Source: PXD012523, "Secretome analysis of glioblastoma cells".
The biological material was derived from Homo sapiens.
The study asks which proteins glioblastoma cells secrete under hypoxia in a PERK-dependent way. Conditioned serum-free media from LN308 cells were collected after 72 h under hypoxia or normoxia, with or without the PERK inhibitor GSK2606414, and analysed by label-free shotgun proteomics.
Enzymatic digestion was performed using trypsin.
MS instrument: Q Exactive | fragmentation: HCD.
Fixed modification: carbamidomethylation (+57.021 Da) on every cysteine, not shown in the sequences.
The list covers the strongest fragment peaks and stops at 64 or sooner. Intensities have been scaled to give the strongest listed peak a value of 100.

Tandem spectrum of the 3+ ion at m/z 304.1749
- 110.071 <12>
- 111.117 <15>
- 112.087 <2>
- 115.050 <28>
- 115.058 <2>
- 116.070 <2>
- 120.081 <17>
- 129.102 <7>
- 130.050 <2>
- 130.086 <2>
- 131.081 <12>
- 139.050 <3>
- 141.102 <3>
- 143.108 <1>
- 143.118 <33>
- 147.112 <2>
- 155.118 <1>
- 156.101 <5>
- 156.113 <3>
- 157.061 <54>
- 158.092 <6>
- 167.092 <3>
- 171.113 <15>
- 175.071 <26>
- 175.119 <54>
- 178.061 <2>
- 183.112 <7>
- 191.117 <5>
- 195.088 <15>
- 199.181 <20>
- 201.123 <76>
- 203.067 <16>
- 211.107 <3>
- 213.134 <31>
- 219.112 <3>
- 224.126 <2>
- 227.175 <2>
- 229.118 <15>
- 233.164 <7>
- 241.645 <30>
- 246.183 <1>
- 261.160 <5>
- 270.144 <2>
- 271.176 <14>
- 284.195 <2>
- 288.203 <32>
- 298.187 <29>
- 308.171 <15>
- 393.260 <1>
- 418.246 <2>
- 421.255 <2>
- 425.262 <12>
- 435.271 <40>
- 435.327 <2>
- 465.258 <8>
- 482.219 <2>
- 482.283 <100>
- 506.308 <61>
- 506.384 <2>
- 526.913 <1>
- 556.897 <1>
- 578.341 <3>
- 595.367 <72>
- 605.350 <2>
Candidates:
- SDILGHLR (0.99)
Molecular formula: C39H67N13O12
Calculated mass: 909.5032 Da
Error: -0.4 ppm
Intensity explained: 67%
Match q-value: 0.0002
Source protein: Collagen alpha-3(VI) chain (COL6A3, P12111)
Residues: 700-707
Species: Homo sapiens
Residues whose order the peaks leave open: S1-D2
Fragment ions:
110.07,Imm-H
112.09,Imm-R-NH3
143.12,internal LG-CO
158.09,y1-NH3
167.09,internal GH-CO
171.11,internal LG
175.07,a2
175.12,y1
195.09,internal GH
199.18,internal IL-CO
201.12,internal DI-CO
203.07,b2
213.13,y3++
227.18,internal IL
229.12,internal DI
241.65,y4++
271.18,y2-NH3
284.20,internal ILG
288.20,y2
298.19,y5++
308.17,internal LGH
421.26,internal ILGH
425.26,y3
465.26,y4-NH3
482.28,y4
578.34,y5-NH3
595.37,y5